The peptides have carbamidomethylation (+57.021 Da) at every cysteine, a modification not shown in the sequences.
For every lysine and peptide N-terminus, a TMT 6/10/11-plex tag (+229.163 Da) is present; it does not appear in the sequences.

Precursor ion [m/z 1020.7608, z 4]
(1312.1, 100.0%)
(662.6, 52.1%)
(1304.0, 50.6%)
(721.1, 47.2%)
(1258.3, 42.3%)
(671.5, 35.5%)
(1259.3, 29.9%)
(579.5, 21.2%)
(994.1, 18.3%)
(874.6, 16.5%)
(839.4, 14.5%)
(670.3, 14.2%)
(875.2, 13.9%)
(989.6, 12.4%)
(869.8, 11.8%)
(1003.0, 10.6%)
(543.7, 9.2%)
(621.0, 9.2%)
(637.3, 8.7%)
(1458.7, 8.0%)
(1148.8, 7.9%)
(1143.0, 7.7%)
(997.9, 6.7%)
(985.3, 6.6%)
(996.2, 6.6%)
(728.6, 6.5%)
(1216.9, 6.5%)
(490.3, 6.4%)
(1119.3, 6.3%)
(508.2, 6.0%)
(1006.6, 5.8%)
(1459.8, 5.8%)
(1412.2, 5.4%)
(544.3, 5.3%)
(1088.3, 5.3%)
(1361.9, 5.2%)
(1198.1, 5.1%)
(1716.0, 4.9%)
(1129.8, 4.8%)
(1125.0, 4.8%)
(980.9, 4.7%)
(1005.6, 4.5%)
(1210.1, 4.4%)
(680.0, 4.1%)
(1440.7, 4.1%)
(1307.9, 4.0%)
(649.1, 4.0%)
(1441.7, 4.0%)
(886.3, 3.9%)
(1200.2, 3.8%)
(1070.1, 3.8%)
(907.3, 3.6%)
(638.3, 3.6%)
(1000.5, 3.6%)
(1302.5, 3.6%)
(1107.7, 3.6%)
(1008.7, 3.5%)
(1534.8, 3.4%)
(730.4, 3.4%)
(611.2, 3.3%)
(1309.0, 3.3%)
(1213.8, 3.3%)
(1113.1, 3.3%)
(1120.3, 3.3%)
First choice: MLHFQEAATTVPPM[Oxidation]CLLPNSHYEQVMTAFGGK
Probability correct: 65%
Other candidates: MLHFQEAATTVPPMCLLPNSHYEQVM[Oxidation]TAFGGK (30%)
Protein: 2-hydroxyacyl-CoA lyase 1 (Hacl1, Q9QXE0)
Location: 500-531
Taxon: Mus musculus
Neutral mass: 4079.014 Da
Ion assignments (first sequence):
490.3	y3
508.2	b6(2+)
543.7	b7(2+)
579.5	b8(2+)
611.2	b3
621.0	b9-H2O(2+)
637.3	y4
638.3	y4+i
670.3	y16(3+)
671.5	b10-H2O(2+)
874.6	b21(3+)
886.3	b5
1258.3	b9
1259.3	b9+i
1312.1	y21(2+)
1440.7	b11-H2O
1458.7	b11

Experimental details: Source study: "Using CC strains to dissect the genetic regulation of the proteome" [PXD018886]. Material from Mus musculus was analysed. Experimental condition: material: liver; strain: Collaborative Cross inbred strains (mixed); mixed: 10 Collaborative Cross mice of both sexes plus pooled reference channel. The peptides result from digestion with trypsin. Fragment spectra were generated by CID and measured on Orbitrap Fusion Lumos. Fragment masses are of low resolution, good to about 0.5 m/z.